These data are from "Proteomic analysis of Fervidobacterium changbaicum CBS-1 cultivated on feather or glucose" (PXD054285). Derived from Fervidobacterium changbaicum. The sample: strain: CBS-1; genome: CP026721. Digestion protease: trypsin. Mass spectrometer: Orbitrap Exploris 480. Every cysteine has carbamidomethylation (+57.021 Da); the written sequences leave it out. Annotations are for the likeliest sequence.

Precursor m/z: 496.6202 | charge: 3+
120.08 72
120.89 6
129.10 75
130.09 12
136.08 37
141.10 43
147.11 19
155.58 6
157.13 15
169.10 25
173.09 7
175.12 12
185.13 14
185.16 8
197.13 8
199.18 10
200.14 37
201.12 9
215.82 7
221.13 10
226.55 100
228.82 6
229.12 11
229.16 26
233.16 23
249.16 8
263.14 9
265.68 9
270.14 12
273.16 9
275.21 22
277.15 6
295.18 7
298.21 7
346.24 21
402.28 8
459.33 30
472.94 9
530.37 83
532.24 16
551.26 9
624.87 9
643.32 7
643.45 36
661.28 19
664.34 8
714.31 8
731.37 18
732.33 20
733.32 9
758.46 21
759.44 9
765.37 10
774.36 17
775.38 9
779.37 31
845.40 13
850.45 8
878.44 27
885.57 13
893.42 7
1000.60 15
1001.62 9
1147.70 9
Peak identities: 120.08 F immonium, 129.10 y1-H2O, 130.09 y1-NH3, 141.10 a2, 147.11 y1, 169.10 b2, 265.68 y5++, 270.14 int(PAT), 275.21 y2, 298.21 int(LIA), 346.24 y3, 459.33 y4, 472.94 y13+++, 530.37 y5, 532.24 int(PATFD), 624.87 y11++, 643.45 y6, 661.28 int(PATFDE), 714.31 b7-H2O, 845.40 b8, 885.57 y8, 1000.60 y9
Best candidate: APATFDELIALAKK
Estimated probability: 0.99
Other possibilities: nothing close
PTMs: none
Chemical formula: C69H114N16O20
Calculated mass: 1486.8395 Da
Precursor error: -0.5 ppm
Explained intensity: 48%
Bonds covered: 11 of 13
Protein match: Maltose ABC transporter substrate-binding protein (CBS1_02385, A0ABX5QQG3)
Location: 141-154
Protein's organism: Fervidobacterium changbaicum
Neutral mass: 1486.839 Da
Residues whose order the peaks leave open: T4-F5, E7-L8